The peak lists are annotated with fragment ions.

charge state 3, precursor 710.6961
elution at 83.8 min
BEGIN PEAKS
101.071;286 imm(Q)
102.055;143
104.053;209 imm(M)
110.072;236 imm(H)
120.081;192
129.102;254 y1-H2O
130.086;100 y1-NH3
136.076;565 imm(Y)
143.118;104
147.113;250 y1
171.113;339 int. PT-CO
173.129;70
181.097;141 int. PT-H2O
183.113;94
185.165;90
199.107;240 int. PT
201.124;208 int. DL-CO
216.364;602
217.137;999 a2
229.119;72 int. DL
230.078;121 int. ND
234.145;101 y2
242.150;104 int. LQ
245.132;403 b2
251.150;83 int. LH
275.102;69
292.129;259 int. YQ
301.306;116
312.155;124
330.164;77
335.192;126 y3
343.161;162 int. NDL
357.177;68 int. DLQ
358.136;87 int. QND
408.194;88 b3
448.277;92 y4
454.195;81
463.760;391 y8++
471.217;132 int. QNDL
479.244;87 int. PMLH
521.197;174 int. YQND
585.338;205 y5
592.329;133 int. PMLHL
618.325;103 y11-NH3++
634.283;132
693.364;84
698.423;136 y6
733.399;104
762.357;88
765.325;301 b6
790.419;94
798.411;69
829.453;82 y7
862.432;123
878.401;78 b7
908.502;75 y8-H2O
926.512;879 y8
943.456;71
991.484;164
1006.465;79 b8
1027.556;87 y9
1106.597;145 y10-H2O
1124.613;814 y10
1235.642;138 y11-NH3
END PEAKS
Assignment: MLYQNDLQPTPMLHLTSK - high
Mods: none; Molecular formula: C94H152N24O28S2; Mass error: +0.7 ppm; Matched intensity: 78%; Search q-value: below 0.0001; Protein's organism: Mus musculus; Neutral mass: 2129.066 Da

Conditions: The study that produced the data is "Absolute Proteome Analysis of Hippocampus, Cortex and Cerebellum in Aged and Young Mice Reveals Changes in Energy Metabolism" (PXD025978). Sample from Mus musculus. Sample conditions: strain: C57BL/10J; extract: SDS lysate, MED FASP LysC and trypsin digest. Enzyme used for proteolysis: trypsin. MS2 spectra: HCD, acquired on Q Exactive HF.